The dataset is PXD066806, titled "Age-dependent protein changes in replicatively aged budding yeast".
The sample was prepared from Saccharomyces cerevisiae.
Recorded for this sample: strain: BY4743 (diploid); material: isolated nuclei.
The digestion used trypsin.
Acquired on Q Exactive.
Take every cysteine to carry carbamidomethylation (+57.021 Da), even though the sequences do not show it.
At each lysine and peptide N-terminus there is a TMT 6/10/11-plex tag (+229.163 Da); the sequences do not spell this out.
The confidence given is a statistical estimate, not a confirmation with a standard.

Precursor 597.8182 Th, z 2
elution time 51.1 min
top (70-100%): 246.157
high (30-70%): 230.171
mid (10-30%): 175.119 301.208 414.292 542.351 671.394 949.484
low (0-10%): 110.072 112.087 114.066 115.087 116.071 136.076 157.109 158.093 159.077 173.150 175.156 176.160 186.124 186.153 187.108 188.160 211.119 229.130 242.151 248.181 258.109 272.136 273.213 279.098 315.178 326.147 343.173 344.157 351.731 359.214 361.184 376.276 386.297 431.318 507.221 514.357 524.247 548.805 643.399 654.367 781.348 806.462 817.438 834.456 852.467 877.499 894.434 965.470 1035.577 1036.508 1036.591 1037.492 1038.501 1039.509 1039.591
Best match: AIQEYN(deam)AR (high, 99%)
Mods: deamidation on N6
Molecular formula: C49[13C]4H84N13[15N]O17
Calculated monoisotopic mass: 1193.6243 Da
Error: -2.1 ppm
Share of listed intensity explained: 81%
Backbone bonds with an ion: 7 of 7
Species: Saccharomyces cerevisiae
Precursor neutral mass: 1193.622 Da
Residues whose order the peaks leave open: none
Interpreted peaks: 175.12 = y1, 246.16 = y2, 361.18 = y3, 524.25 = y4, 781.35 = y6, 894.43 = y7, 301.21 = b1, 414.29 = b2, 542.35 = b3, 671.39 = b4, 834.46 = b5, 949.48 = b6, 157.11 = y1-H2O, 158.09 = y1-NH3, 229.13 = y2-NH3, 343.17 = y3-H2O, 344.16 = y3-NH3, 507.22 = y4-NH3, 654.37 = b4-NH3, 817.44 = b5-NH3, 273.21 = a1, 386.30 = a2, 514.36 = a3, 643.40 = a4, 806.46 = a5, 242.15 = int. IQ, 258.11 = int. QE, 279.10 = int. YN(deam), 112.09 = immonium R-NH3, 136.08 = immonium Y, 230.17 = whole tag